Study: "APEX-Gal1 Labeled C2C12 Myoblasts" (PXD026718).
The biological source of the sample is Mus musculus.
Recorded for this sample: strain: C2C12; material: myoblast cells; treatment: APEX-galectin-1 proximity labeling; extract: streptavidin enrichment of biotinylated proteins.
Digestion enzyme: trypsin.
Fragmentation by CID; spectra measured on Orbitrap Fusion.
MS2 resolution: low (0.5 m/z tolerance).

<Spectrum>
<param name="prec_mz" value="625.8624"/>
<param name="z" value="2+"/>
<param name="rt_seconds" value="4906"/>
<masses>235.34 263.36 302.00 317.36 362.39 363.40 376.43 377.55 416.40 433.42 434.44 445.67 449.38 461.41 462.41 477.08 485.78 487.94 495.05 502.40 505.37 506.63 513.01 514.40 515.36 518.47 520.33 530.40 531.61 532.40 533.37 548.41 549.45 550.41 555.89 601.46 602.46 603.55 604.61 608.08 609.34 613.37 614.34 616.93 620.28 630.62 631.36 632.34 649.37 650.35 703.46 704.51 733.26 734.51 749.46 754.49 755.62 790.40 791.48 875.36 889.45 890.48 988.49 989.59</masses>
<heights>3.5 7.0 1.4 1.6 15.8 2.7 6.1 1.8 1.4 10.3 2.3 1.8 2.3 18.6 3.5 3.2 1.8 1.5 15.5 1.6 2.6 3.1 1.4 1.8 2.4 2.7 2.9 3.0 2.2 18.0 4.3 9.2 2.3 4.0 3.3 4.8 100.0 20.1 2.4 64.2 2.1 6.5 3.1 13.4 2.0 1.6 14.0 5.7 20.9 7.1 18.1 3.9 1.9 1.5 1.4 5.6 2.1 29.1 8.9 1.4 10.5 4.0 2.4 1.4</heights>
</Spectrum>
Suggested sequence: YVVVSTPEK[TMT6plex]
Certainty: 99%
Modified residues: a TMT 6/10/11-plex tag on K9 | Formula: C55[13C]4H96N11[15N]O17 | Calculated mass: 1249.7121 Da | Mass error: -1.5 ppm | Bonds covered: 7 of 8 | Species: Mus musculus | Precursor neutral mass: 1249.710 Da | Residues whose order the peaks leave open: Y1-V2
Peak assignments:
a2: 235.34
b2: 263.36
b3: 362.39
b3 isotope: 363.40
y1: 376.43
y1 isotope: 377.55
a4: 433.42
b4: 461.41
b4 isotope: 462.41
y7^2: 495.05
y2: 505.37
b5-H2O: 530.40
b5: 548.41
b5 isotope: 549.45
y3: 602.46
y3 isotope: 603.55
parent-H2O^2: 616.93
b6-H2O: 631.36
b6-H2O isotope: 632.34
b6: 649.37
b6 isotope: 650.35
y4: 703.46
y4 isotope: 704.51
y5: 790.40
y5 isotope: 791.48
y6: 889.45
y6 isotope: 890.48